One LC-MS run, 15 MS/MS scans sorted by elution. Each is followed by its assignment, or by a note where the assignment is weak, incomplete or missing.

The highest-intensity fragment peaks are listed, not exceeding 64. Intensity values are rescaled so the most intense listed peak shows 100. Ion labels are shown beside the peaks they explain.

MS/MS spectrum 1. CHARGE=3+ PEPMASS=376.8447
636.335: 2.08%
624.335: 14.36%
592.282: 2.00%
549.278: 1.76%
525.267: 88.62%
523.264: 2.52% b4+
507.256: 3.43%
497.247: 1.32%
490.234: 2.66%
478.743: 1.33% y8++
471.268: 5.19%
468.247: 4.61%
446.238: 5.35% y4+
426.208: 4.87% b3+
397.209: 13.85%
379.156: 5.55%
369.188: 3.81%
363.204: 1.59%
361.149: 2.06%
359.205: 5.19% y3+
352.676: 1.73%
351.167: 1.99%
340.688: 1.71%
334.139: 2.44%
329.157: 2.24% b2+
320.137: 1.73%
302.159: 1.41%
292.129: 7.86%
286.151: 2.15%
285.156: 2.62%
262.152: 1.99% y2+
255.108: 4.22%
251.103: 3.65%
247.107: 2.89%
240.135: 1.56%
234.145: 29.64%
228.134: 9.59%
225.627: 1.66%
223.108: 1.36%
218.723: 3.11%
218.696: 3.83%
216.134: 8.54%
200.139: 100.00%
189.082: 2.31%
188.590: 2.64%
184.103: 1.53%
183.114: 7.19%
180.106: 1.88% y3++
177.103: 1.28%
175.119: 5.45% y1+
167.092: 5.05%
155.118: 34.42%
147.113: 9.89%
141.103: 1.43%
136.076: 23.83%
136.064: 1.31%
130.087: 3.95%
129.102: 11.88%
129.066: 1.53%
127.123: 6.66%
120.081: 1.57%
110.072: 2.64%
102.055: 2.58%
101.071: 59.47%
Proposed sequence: D(+57.02)RPPC(+57.02)SPSR
Conf.: less likely, 30%
Runners-up: (+57.02)-DRPPC(+57.02)SPSR, less likely, 5%; something unlisted, more likely than not, 65%
Localization is not certain.

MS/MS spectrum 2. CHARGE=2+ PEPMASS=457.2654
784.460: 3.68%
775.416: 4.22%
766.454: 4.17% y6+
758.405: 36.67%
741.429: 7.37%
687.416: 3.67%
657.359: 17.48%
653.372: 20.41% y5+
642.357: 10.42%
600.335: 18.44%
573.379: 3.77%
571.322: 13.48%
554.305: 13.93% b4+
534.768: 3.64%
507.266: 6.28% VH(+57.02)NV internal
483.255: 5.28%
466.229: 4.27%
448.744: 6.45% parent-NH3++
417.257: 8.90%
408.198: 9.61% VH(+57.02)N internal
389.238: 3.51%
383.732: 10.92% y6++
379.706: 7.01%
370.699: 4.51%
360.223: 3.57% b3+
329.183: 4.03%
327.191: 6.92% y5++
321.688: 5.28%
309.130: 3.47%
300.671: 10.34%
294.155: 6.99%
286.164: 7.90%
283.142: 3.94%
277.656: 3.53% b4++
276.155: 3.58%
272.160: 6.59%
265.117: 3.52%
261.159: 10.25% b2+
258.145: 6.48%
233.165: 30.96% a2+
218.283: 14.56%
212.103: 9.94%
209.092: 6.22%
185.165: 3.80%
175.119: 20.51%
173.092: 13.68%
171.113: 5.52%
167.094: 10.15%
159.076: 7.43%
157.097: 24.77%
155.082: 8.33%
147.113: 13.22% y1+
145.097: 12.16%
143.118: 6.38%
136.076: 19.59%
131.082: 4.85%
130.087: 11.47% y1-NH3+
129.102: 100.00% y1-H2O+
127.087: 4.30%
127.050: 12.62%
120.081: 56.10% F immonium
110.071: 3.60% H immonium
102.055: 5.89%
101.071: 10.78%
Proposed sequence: FLVH(+57.02)NVK
Conf.: more likely than not, 65%
Runners-up: something unlisted, less likely, 35%

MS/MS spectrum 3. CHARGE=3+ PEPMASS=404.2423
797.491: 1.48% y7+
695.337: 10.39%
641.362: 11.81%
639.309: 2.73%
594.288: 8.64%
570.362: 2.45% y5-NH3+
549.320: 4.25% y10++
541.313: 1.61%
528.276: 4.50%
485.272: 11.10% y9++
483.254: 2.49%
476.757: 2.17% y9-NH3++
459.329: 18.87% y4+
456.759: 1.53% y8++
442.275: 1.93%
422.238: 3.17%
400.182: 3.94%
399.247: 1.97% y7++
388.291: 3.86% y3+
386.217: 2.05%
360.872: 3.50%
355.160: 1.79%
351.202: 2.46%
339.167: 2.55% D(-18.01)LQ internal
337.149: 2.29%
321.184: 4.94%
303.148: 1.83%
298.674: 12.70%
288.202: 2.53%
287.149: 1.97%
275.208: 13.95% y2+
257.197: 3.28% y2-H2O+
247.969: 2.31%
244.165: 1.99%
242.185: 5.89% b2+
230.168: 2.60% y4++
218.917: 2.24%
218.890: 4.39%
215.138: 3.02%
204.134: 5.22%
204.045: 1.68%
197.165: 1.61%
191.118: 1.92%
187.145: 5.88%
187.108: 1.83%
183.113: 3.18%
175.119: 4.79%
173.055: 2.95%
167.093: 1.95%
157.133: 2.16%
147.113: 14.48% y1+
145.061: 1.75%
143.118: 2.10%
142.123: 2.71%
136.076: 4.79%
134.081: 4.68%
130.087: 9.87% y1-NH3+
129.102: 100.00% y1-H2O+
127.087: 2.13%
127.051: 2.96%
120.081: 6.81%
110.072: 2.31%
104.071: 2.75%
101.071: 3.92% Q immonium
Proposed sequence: LKGDD(-18.01)LQAIKK
Conf.: highly likely, 85%
Runners-up: something unlisted, less likely, 15%
Intensity explained: 55%
Cleavages seen: 8 of 10

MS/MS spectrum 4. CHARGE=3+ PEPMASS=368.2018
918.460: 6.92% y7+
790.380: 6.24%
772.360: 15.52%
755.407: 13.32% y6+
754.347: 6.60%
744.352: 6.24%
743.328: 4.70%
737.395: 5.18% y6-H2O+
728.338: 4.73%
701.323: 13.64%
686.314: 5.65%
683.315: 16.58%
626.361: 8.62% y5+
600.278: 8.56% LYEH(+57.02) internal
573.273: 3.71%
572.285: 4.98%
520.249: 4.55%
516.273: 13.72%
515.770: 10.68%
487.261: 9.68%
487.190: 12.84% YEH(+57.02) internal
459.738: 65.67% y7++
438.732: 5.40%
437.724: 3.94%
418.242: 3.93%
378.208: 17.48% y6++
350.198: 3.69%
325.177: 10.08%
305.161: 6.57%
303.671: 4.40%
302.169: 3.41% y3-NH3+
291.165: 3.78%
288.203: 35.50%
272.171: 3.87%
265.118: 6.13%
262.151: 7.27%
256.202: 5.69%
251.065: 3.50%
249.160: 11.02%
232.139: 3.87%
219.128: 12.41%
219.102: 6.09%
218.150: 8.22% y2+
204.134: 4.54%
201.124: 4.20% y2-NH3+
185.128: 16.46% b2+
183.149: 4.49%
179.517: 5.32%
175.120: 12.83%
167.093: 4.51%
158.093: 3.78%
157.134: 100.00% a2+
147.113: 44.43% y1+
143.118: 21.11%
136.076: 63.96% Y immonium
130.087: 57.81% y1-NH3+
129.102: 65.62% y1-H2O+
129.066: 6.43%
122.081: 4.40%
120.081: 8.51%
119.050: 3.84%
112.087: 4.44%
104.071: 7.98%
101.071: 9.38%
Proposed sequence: ALYEH(+57.02)LTAK
Conf.: more likely than not, 70%
Runners-up: something unlisted, less likely, 30%

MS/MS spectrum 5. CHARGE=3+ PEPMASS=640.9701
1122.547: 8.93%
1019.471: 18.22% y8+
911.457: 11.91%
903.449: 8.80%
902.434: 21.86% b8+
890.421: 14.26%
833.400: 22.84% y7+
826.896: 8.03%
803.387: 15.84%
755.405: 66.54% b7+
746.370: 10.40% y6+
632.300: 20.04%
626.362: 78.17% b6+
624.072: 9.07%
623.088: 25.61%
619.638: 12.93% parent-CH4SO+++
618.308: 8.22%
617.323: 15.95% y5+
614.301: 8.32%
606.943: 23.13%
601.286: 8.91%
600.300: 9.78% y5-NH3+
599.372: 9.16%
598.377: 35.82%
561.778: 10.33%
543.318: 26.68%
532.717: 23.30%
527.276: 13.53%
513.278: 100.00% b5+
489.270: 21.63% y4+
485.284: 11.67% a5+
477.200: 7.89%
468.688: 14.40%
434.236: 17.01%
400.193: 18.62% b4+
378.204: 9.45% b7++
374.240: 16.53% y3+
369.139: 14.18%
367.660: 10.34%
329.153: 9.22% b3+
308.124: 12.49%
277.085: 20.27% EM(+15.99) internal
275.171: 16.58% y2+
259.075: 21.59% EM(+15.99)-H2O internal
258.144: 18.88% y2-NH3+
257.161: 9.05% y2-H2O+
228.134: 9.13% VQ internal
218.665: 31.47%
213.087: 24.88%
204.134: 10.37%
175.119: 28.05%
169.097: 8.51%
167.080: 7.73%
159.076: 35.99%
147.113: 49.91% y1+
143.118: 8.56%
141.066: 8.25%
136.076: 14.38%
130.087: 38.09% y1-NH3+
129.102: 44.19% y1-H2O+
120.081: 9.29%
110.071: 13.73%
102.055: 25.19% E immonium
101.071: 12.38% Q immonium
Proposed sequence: RGDALIEM(+15.99)E(+57.02)SEQDVQK
Conf.: about even, 45%
Runners-up: RGDALIEM(+15.99)ESE(+57.02)QDVQK, less likely, 30%; something unlisted, less likely, 25%
Localization is not certain.

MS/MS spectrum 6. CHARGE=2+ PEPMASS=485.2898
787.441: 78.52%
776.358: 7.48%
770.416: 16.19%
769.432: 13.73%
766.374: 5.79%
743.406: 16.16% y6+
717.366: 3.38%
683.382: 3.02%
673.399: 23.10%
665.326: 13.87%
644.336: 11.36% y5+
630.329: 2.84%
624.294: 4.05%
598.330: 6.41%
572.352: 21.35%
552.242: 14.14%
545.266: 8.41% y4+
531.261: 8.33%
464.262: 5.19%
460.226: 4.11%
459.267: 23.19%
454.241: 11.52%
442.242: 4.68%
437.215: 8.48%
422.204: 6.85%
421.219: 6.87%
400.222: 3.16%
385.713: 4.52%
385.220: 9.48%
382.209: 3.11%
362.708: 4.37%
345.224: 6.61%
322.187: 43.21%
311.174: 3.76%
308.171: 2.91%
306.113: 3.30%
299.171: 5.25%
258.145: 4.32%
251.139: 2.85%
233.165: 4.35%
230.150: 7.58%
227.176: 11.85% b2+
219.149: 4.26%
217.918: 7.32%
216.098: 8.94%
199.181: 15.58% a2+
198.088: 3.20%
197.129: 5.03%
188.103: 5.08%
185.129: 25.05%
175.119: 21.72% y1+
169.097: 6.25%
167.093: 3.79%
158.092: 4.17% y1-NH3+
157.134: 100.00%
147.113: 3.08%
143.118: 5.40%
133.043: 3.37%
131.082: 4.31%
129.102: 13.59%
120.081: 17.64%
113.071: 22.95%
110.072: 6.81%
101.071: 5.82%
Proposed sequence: LLVVTD(+57.02)PR
Conf.: about even, 40%
Runners-up: something unlisted, about even, 60%

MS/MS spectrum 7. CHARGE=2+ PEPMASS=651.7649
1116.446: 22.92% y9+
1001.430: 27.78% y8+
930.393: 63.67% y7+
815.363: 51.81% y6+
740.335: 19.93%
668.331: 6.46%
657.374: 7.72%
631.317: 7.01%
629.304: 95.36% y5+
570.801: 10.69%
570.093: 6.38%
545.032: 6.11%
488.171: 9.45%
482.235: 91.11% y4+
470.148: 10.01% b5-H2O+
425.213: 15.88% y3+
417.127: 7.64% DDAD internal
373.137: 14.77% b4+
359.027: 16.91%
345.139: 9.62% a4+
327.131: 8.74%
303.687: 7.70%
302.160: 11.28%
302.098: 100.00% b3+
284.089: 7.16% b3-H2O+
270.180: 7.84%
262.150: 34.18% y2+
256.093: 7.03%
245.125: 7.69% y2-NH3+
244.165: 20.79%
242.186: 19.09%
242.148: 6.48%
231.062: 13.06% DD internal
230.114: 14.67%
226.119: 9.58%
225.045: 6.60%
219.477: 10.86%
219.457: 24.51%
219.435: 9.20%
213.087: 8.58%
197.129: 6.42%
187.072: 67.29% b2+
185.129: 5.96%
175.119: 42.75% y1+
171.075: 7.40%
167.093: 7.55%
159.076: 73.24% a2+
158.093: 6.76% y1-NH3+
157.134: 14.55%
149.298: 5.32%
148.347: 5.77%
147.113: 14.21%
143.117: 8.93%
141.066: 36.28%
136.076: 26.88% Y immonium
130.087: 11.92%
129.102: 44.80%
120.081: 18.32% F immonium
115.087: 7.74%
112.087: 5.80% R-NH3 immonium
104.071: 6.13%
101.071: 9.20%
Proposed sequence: ADDADE(+57.02)FGYSR
Conf.: highly likely, 85%
Runners-up: something unlisted, less likely, 15%
Intensity explained: 64%
Cleavages seen: 9 of 10

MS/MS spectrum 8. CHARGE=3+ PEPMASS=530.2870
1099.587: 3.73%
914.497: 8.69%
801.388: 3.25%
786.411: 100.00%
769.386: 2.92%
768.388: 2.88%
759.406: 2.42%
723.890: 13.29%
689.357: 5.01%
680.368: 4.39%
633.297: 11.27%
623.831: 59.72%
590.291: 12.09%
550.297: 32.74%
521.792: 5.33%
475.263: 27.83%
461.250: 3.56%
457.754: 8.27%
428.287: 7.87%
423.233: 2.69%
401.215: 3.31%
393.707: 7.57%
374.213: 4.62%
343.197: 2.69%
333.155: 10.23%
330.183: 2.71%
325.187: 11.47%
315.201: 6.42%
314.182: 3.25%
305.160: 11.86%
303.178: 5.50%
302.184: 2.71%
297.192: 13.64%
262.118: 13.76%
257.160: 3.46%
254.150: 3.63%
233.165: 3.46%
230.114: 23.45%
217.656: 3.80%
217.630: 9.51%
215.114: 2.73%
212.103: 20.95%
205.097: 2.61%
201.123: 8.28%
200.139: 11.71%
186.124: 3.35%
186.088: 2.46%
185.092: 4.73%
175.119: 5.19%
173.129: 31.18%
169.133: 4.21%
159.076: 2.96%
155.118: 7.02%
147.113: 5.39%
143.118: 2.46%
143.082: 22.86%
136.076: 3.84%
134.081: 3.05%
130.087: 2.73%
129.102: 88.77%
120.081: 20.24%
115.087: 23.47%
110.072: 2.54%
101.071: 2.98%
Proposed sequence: no reliable match

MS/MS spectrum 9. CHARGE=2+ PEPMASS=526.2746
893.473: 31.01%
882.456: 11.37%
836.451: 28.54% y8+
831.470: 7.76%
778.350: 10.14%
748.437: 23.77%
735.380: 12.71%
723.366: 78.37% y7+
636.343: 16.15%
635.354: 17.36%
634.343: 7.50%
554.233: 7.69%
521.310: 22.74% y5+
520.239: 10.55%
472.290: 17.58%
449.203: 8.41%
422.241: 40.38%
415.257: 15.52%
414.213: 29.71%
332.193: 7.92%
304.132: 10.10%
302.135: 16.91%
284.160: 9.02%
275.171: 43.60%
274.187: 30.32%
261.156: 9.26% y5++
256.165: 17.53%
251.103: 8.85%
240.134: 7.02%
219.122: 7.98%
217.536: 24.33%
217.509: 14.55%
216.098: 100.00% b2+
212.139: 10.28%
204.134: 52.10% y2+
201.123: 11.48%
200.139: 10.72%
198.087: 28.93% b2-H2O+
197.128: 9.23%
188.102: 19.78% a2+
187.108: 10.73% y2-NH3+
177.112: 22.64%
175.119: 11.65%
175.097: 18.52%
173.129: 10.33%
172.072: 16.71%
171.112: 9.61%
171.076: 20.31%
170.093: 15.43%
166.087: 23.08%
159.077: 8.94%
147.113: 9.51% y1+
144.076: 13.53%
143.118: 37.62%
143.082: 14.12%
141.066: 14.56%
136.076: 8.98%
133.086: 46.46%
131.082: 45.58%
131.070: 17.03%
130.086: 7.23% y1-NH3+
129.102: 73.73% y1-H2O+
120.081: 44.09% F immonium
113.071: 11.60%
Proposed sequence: (+57.02)-ASLSDIGFGK
Conf.: more likely than not, 70%
Runners-up: something unlisted, less likely, 30%

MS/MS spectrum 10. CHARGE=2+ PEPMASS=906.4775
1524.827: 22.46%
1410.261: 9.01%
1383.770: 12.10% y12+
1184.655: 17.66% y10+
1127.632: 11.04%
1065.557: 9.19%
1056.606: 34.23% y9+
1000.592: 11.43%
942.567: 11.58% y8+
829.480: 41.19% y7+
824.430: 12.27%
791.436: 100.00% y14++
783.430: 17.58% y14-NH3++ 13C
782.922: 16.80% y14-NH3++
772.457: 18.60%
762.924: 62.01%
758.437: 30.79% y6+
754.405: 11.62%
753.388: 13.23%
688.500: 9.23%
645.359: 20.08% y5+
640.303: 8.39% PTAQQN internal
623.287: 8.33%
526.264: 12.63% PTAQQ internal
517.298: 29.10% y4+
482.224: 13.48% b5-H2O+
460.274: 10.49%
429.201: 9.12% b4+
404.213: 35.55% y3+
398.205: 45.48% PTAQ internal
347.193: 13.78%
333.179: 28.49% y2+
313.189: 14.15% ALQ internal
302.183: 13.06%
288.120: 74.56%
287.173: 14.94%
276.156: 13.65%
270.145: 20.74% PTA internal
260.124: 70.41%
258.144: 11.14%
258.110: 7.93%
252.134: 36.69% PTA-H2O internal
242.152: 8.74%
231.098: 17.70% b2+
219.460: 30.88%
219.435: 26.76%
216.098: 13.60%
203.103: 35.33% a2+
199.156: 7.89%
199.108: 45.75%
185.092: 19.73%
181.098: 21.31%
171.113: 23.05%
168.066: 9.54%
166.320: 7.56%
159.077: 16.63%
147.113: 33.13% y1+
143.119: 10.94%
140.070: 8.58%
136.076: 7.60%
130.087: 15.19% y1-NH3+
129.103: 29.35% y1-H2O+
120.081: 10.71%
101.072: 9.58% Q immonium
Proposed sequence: TEPTAQQNLALQLAE(+57.02)K
Conf.: about even, 50%
Runners-up: something unlisted, about even, 50%

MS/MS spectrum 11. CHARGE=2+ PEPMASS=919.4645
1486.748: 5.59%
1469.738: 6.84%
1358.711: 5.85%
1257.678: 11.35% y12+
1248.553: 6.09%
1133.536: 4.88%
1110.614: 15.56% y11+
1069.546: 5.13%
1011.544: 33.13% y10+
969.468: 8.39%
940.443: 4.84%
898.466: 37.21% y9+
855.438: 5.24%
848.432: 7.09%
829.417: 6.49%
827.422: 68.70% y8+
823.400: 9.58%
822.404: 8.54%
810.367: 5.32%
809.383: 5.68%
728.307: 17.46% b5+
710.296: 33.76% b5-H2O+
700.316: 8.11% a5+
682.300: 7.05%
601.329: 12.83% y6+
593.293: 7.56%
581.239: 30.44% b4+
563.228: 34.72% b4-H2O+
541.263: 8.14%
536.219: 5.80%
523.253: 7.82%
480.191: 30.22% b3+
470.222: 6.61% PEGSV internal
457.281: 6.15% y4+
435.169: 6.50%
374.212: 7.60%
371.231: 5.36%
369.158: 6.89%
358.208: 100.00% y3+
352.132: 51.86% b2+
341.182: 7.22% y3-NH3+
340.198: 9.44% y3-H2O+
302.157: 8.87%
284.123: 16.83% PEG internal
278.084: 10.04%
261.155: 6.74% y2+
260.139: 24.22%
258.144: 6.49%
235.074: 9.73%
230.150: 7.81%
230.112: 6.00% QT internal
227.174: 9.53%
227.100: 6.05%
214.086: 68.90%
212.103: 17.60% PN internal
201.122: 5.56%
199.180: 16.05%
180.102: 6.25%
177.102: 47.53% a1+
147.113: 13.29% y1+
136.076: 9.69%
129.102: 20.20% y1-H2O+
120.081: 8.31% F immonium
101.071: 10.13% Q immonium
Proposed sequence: (+57.02)-FM(+15.99)QTFVLAPEGSVPNK
Conf.: highly likely, 90%
Intensity explained: 66%
Cleavages seen: 12 of 15

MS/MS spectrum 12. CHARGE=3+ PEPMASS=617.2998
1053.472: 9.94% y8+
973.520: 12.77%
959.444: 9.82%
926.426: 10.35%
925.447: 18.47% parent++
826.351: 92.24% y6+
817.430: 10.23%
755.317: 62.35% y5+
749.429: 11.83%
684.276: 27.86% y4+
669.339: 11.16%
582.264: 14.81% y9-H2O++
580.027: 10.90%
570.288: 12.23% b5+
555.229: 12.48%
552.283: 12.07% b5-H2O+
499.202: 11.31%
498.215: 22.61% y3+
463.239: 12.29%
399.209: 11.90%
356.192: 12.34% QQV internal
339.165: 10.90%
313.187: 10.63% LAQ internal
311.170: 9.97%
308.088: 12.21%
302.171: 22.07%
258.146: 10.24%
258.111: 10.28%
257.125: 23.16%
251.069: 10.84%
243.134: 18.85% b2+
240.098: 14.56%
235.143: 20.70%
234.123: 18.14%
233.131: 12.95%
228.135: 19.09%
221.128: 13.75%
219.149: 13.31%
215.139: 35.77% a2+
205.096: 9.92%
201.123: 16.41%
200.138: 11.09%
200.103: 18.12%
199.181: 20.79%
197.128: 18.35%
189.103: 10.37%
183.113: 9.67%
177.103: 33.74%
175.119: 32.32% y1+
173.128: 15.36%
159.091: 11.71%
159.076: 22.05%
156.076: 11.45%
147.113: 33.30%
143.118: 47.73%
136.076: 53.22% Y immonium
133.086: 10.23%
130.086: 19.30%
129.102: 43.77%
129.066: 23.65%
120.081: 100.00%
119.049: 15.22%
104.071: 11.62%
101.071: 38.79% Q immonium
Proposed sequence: ELAQQVQQVAAE(+57.02)YC(+57.02)R
Conf.: more likely than not, 75%
Runners-up: something unlisted, less likely, 25%

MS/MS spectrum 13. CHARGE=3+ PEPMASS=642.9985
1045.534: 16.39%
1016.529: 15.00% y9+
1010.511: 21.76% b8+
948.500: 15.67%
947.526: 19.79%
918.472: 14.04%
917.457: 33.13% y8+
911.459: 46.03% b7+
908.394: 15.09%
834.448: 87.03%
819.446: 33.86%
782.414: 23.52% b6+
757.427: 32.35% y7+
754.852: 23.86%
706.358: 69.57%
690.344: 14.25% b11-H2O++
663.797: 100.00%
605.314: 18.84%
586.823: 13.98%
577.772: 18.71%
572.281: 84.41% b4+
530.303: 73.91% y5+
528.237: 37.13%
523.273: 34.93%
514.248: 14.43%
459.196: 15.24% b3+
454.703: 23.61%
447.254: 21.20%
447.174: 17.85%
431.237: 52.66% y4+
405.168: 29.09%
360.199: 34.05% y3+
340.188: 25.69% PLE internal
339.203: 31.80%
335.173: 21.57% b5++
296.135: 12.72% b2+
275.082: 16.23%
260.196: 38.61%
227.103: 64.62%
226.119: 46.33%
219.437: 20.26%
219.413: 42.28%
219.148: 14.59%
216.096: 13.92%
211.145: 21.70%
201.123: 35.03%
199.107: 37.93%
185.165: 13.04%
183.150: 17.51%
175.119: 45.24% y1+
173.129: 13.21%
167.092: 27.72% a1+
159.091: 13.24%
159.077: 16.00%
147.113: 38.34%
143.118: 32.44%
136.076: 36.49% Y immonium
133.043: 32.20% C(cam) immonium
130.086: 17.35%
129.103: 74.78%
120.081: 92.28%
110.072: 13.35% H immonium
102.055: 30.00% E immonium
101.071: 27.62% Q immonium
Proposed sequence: H(+57.02)TYLPLEVC(+57.02)NIVAGQR
Conf.: about even, 60%
Runners-up: (+57.02)-HTYLPLEVC(+57.02)NIVAGQR, less likely, 15%; something unlisted, less likely, 25%
Localization is not certain.

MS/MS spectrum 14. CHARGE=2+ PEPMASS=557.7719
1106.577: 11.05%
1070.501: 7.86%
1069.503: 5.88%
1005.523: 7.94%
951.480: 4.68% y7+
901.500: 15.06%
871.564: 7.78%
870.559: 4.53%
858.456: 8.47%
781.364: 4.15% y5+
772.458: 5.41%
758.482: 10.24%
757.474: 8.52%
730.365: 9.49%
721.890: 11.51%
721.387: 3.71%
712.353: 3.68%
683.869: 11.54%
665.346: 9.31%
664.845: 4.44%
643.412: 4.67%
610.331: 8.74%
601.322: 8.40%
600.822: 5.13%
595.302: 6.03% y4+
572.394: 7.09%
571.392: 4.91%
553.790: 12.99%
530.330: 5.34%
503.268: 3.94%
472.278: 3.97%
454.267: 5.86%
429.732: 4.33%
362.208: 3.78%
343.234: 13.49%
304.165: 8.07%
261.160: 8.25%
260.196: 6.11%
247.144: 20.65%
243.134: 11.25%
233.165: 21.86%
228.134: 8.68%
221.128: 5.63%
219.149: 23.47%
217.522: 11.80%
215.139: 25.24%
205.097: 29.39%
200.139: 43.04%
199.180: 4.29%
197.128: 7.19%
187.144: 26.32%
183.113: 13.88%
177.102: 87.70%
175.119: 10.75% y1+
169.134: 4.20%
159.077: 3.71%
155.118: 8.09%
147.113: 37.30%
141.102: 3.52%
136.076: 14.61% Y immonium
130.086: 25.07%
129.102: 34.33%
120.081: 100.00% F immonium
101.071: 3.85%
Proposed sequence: YGLE(+57.02)C(+57.02)LFR
Conf.: more likely than not, 65%
Runners-up: something unlisted, less likely, 35%

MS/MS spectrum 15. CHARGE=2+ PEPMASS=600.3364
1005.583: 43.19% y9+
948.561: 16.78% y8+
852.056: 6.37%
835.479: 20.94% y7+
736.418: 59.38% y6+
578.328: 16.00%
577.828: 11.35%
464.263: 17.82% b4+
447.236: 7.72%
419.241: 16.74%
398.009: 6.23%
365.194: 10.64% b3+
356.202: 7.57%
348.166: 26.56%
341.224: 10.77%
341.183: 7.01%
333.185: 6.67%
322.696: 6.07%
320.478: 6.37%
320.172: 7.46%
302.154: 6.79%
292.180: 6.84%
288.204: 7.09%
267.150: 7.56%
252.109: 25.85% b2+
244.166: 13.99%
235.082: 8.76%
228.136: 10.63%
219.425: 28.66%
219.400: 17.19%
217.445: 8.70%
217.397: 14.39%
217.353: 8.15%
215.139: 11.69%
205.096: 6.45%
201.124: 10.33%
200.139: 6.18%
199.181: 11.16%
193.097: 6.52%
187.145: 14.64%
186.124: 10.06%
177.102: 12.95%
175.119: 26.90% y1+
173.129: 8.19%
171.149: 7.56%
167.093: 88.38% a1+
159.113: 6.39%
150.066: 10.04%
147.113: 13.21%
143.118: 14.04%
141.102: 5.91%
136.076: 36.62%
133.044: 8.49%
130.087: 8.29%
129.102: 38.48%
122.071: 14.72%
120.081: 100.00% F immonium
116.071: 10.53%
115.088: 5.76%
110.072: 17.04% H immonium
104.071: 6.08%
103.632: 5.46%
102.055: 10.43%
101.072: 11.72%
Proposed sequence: H(+57.02)GLVPFAFVR
Conf.: more likely than not, 70%
Runners-up: (+57.02)-HGLVPFAFVR, less likely, 20%
Localization is not certain.

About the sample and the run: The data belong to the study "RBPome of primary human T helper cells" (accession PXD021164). Species sampled: Homo sapiens. The study maps RNA-binding proteins (the RBPome) of primary T helper cells by UV crosslinking followed by oligo-dT RNA interactome capture and orthogonal organic phase separation. This human RNA interactome capture subset compares UV-crosslinked with non-crosslinked CD4+ T cell blasts cultured under TH0 conditions from separate donors, plus one induced regulatory T cell sample. The sample: material: CD4+ T helper cells (TH0 culture); treatment: UV crosslinking; extract: oligo-dT RNA interactome capture eluate, RNase treated. The peptides result from digestion with trypsin. Recorded with HCD fragmentation (instrument: Q Exactive HF).